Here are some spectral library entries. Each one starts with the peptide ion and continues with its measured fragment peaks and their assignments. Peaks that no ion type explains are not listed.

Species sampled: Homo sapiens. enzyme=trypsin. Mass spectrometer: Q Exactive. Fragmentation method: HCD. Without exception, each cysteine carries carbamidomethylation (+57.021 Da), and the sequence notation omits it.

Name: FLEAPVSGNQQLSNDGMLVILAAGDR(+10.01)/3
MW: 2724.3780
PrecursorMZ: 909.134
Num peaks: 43
101.07 125 Q immonium
102.06 61 E immonium
104.05 127 M immonium
120.08 713 F immonium
169.13 123 internal PV-CO
185.13 524 y1
185.16 156 internal LV-CO
197.13 154 internal PV
199.18 93 internal IL-CO
201.09 80 internal EA
213.16 140 internal LV
215.14 72 internal LE-CO
227.17 104 internal IL
230.08 70 internal ND
233.16 781 a2
243.13 82 internal LE
261.16 627 b2
268.16 86 internal APV
284.16 64 internal PVS
287.10 75 internal NDG
300.15 62 y2
314.17 122 internal LEA
326.24 104 internal LVI
357.18 319 y3
374.13 65 internal SNDG
390.20 427 b3
428.21 420 y4
461.24 388 b4
499.25 692 y5
558.29 59 b5
583.29 97 internal PVSGNQ
612.33 655 y6
657.36 181 b6
725.42 999 y7
824.49 714 y8
915.44 68 b9
937.57 440 y9
1068.60 94 y10
1125.63 266 y11
1171.55 73 b11
1240.64 109 y12
1354.69 127 y13
1441.73 202 y14
Assignment confidence: secure, 99%

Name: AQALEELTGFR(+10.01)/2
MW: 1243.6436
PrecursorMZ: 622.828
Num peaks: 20
101.07 118 Q immonium
102.06 107 E immonium
120.08 750 F immonium
172.11 67 a2
183.08 457 b2-NH3
185.13 312 y1
200.10 999 b2
215.14 78 internal LT
243.13 74 internal LE
254.11 65 b3-NH3
271.14 520 b3
314.17 62 internal ALE
389.22 142 y3
490.26 205 y4
603.35 218 y5
732.39 346 y6
843.42 63 y7-H2O
861.43 462 y7
974.52 337 y8
1045.55 699 y9
Assignment confidence: secure, 99%

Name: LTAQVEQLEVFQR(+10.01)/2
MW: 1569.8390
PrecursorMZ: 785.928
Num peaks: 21
101.07 485 Q immonium
102.06 206 E immonium
120.08 743 F immonium
185.13 360 y1
187.14 528 a2
197.13 633 b2-H2O
215.14 744 b2
268.17 401 b3-H2O
299.17 146 internal AQV
313.19 197 y2
357.18 145 internal QVE
400.22 148 internal TAQV
414.24 241 b4
460.25 481 y3
559.32 374 y4
688.36 447 y5
801.44 383 y6
929.51 449 y7
1058.55 999 y8
1157.62 792 y9
1339.68 225 y11-NH3
Assignment confidence: secure, 99%